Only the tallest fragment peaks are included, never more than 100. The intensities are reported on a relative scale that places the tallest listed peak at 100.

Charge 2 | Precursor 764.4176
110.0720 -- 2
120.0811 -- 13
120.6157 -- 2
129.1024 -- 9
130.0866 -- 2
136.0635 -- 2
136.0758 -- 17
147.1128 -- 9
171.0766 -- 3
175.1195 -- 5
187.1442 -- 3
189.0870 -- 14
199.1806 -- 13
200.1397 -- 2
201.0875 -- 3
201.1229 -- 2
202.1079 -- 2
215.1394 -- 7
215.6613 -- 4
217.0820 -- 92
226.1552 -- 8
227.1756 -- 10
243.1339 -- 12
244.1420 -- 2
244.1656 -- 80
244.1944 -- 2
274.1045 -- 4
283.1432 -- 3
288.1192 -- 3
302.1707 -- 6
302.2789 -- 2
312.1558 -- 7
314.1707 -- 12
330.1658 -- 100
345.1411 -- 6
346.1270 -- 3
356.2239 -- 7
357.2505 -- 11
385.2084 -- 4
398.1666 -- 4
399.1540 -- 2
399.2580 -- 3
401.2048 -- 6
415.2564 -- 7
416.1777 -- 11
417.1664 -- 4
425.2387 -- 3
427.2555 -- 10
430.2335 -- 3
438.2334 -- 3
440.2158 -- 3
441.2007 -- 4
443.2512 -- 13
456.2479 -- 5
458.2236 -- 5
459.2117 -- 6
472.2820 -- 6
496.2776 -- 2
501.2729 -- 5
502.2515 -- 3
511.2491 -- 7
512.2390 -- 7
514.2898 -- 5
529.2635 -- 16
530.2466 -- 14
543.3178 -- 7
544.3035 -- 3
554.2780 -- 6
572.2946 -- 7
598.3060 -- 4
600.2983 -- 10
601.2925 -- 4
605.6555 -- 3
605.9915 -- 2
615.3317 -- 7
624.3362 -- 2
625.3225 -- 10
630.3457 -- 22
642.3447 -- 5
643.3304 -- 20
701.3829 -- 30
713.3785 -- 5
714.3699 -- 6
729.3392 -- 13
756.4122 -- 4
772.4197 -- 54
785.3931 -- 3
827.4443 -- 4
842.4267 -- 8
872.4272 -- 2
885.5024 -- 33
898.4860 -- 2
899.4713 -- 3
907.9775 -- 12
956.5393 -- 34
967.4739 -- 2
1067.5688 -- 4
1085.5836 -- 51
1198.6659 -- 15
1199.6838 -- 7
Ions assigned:
147.11  y1 +K
244.17  y2 +P
357.25  y3 +I
472.28  y4 +D
543.32  y5 +A
630.35  y6 +S
701.38  y7 +A
772.42  y8 +A
885.50  y9 +I
956.54  y10 +A
1085.58  y11 +E
1198.67  y12 +I
217.08  b2 +SE
330.17  b3 +L
443.25  b4 +I
572.29  b5 +E
643.33  b6 +A
756.41  b7 +I
827.44  b8 +A
898.49  b9 +A
129.10  y1-18
130.09  y1-17
226.16  y2-18
1067.57  y11-18
312.16  b3-18
425.24  b4-18
554.28  b5-18
625.32  b6-18
189.09  a2
302.17  a3
415.26  a4
615.33  a6
199.18  int(LI-28)
201.09  int(EA)
215.14  int(EL-28)
227.18  int(LI)
243.13  int(EL)
274.10  int(SAD)
314.17  int(IEA)
345.14  int(ASAD)
385.21  int(EAIA)
427.26  int(LIEA)
Top hit: SELIEAIAASADIPK
Confidence: high, 99%
Next best: nothing close
Chemical formula: C67H114N16O24 | Calculated mass: 1526.8192 Da | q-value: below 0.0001 | Neutral mass: 1526.821 Da | Residues the ladder does not order: S1-E2

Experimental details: The peptides come from proteins digested with trypsin. Fragmentation was carried out by HCD, with Q Exactive HF-X as the instrument.